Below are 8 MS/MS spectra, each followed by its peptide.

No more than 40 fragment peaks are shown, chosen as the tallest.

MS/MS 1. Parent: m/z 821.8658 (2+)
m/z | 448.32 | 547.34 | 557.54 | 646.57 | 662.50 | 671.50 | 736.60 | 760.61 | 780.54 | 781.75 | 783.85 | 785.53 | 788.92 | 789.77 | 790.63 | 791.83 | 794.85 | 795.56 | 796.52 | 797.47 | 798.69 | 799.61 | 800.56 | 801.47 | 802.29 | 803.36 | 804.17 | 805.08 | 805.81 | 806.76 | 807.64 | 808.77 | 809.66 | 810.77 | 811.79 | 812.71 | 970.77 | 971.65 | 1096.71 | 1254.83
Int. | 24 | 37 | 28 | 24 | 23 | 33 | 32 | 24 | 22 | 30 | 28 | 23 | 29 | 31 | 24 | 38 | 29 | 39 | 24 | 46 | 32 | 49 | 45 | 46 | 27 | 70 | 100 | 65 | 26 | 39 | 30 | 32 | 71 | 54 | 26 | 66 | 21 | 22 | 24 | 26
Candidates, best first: {"SDGESGDSVYVVSDAR": "strong"}
Peak assignments:
* 448.32 = y4
* 547.34 = y5
* 646.57 = y6
* 809.66 = y7
* 812.71 = precursor-H2O++
* 1254.83 = y12

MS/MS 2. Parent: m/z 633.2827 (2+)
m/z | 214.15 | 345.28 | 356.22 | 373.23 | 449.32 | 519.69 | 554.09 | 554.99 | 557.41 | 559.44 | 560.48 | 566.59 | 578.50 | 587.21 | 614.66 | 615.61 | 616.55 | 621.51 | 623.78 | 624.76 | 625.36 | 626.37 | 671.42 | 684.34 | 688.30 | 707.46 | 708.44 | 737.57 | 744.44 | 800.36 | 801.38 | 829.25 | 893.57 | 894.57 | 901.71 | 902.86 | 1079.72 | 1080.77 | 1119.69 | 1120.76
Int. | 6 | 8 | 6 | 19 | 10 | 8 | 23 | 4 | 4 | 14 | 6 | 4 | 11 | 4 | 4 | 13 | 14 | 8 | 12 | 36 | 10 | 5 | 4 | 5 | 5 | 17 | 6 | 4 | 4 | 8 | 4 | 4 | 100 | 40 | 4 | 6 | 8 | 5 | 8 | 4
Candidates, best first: {"WWWEETNSK": "very strong"}
Peak assignments:
* 345.28 = a2
* 373.23 = b2
* 449.32 = y4
* 559.44 = b3
* 578.50 = y5
* 624.76 = precursor-H2O++
* 688.30 = b4
* 707.46 = y6
* 708.44 = y6 isotope
* 893.57 = y7
* 894.57 = y7 isotope
* 1079.72 = y8
* 1080.77 = y8 isotope
* 1119.69 = b8
* 1120.76 = b8 isotope

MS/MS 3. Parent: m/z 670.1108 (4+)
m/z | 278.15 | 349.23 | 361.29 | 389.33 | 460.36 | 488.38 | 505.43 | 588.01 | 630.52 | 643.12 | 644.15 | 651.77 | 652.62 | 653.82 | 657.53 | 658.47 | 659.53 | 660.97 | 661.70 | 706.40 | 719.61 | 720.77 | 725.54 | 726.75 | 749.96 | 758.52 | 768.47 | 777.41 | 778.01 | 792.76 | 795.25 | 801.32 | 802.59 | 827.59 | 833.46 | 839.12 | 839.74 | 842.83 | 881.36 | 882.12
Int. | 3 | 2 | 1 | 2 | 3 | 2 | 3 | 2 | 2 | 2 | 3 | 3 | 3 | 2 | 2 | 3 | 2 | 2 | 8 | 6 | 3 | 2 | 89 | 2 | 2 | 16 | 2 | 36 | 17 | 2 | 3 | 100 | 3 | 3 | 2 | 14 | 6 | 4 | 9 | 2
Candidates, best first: {"YNAGVGINKPEFTAAVVVADKGDTLK": "strong"}
Peak assignments:
* 278.15 = b2
* 505.43 = b5
* 644.15 = y13++
* 657.53 = b7-H2O
* 658.47 = b7-NH3
* 661.70 = y6
* 725.54 = y21+++
* 777.41 = y23+++
* 839.12 = y25+++
* 881.36 = y17++

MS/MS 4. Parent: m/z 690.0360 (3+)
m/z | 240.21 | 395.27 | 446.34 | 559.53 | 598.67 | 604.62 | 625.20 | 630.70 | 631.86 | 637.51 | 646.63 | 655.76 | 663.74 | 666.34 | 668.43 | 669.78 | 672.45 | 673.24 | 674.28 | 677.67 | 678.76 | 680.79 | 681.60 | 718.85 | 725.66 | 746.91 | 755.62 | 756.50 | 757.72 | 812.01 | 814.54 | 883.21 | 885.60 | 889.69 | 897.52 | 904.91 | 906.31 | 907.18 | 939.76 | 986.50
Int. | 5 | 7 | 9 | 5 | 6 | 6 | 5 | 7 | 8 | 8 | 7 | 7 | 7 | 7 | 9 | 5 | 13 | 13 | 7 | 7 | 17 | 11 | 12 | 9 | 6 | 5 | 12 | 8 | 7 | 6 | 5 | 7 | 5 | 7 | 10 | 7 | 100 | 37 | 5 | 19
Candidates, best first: {"GTVPSLPSELSAAVEALNANK": "strong"}
Peak assignments:
* 240.21 = b3-H2O
* 446.34 = y4
* 755.62 = b16++
* 812.01 = b17++
* 906.31 = y18++

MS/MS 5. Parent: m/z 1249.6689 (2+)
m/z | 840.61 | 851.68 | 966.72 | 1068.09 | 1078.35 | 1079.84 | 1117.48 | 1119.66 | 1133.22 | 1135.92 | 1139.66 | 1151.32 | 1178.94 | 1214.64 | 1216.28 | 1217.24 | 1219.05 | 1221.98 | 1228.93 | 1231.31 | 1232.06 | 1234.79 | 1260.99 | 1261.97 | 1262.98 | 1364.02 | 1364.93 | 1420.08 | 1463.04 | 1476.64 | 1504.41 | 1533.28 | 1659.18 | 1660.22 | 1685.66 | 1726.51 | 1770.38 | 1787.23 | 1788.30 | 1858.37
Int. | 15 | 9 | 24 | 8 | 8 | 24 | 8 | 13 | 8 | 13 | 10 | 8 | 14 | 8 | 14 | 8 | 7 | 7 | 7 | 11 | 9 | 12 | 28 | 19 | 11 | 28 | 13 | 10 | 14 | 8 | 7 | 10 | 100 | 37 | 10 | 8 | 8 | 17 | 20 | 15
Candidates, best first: {"AAVSALQAQPVVNAVIDGDDIIYR": "strong"}
Peak assignments:
* 840.61 = b9
* 851.68 = y7
* 966.72 = y8
* 1079.84 = y9
* 1135.92 = b12
* 1178.94 = y10 or y22++
* 1214.64 = y23++
* 1221.98 = a13
* 1364.02 = y12
* 1364.93 = y12 isotope
* 1420.08 = b15
* 1463.04 = y13
* 1533.28 = b16
* 1659.18 = y15
* 1660.22 = y15 isotope
* 1787.23 = y16
* 1788.30 = y16 isotope
* 1858.37 = y17

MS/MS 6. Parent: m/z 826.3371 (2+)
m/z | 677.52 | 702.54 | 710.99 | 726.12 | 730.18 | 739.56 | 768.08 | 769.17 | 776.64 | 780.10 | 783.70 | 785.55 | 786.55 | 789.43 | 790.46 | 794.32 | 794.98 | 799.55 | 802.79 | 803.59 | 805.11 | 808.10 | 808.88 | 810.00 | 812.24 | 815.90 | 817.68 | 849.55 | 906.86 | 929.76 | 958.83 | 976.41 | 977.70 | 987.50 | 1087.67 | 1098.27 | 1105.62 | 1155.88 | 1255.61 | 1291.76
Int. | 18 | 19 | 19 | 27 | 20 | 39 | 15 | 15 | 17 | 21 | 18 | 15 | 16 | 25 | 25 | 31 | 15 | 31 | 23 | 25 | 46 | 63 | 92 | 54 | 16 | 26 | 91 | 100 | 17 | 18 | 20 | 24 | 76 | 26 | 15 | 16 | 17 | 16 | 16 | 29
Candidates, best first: {"SSGEGEQGAGDGEDASAK": "strong"}
Peak assignments:
* 677.52 = y7
* 710.99 = y15++
* 739.56 = y16++
* 785.55 = b9-H2O
* 786.55 = b9-NH3
* 803.59 = b9
* 817.68 = precursor-H2O++
* 849.55 = y9
* 977.70 = y11
* 1087.67 = y12-H2O
* 1105.62 = y12
* 1291.76 = y14

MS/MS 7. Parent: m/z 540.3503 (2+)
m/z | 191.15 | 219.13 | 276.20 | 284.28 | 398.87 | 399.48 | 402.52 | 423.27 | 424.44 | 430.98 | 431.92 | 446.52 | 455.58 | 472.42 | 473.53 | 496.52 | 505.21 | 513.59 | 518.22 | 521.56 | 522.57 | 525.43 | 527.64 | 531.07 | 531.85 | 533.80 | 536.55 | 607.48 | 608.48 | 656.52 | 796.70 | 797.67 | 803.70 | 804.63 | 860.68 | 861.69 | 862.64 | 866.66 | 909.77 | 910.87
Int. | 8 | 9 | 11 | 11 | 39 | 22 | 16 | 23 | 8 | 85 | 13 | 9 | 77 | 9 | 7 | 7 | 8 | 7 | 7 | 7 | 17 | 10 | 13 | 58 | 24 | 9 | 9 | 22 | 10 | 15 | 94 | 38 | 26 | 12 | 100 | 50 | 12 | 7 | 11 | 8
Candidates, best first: {"AVLPLQVAIR": "strong"}
Peak assignments:
* 284.28 = b3
* 398.87 = y7++
* 455.58 = y8++
* 505.21 = y9++
* 531.07 = precursor-H2O++
* 796.70 = y7
* 797.67 = y7 isotope
* 909.77 = y8
* 910.87 = y8 isotope

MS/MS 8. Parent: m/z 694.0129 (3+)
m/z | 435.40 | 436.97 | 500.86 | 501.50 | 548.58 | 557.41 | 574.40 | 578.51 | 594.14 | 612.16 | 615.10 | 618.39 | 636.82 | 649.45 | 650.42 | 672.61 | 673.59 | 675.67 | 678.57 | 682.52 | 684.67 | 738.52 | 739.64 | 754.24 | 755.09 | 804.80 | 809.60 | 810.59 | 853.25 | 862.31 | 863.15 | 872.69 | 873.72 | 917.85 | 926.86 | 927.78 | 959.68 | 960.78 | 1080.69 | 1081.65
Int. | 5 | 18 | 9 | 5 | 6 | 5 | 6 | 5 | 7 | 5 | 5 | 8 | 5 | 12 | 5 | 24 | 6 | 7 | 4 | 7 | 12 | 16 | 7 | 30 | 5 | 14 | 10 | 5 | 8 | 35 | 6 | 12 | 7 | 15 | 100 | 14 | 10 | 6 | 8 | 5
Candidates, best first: {"DIEDTYDDIKPGAVIPYR": "very strong"}
Peak assignments:
* 435.40 = y3
* 436.97 = y8++
* 500.86 = y9++
* 557.41 = y10++
* 574.40 = b5
* 615.10 = y11++
* 618.39 = y16+++
* 672.61 = y12++
* 754.24 = y13++
* 804.80 = y14++
* 862.31 = y15++
* 872.69 = y8
* 873.72 = y8 isotope
* 926.86 = y16++

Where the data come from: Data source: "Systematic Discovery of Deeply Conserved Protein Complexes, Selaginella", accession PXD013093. Sample from Selaginella moellendorffii. The peptides come from proteins digested with trypsin. Instrument used: Orbitrap Fusion Lumos. Expect fragment mass errors of up to 0.5 m/z.